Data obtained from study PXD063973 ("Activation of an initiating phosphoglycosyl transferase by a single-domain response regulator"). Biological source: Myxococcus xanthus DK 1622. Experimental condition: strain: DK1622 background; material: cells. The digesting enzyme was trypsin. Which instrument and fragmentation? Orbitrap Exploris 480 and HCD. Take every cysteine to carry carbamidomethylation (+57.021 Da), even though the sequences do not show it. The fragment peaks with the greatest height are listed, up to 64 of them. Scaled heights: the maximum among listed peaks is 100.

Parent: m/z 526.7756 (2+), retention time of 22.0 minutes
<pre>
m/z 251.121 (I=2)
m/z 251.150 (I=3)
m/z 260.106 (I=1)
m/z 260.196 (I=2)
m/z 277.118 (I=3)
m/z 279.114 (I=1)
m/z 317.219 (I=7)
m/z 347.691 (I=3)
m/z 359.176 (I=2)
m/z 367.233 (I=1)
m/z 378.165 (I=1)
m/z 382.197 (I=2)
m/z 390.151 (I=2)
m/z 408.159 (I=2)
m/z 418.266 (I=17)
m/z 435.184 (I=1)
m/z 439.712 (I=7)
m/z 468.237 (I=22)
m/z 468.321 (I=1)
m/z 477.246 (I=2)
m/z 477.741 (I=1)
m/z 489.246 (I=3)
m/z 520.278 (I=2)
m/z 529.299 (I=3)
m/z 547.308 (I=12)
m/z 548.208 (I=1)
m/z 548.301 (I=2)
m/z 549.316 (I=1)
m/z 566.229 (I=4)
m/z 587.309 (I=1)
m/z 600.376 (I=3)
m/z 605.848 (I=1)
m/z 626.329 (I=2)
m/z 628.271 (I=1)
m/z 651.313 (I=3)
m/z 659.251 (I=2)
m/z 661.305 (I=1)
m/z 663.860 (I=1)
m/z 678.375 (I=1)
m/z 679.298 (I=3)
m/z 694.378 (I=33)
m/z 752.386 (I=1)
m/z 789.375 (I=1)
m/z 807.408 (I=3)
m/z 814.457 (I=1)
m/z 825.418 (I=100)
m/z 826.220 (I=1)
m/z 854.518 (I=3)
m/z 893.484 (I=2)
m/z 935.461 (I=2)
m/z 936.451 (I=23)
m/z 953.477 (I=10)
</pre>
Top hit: VQMFETGIK
How sure: 0.99
PTMs: none | Chemical formula: C47H77N11O14S | Monoisotopic mass: 1051.5372 Da | Share of listed intensity explained: 81% | Cleavages seen: 7 of 8 | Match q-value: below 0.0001 | From protein: ATP synthase subunit beta (atpD, Q1CX36) | Position in protein: 134-142 | Precursor neutral mass: 1051.537 Da | Order taken from the database: I8-K9
Annotated peaks:
- 825.418: y7
- 694.378: y6
- 936.451: y8-NH3
- 468.237: y8-H2O²⁺
- 418.266: y4
- 547.308: y5
- 953.477: y8
- 317.219: y3
- 807.408: y7-H2O
- 277.118: internal FE
- 347.691: y6²⁺
- 529.299: y5-H2O
- 408.159: internal MFE
- 359.176: b3
- 260.196: y2
- 390.151: internal MFE-H2O
- 477.246: y8²⁺
- 251.121: internal MF-CO
- 935.461: y8-H2O
- 378.165: internal FET
- 260.106: internal QM
- 279.114: internal MF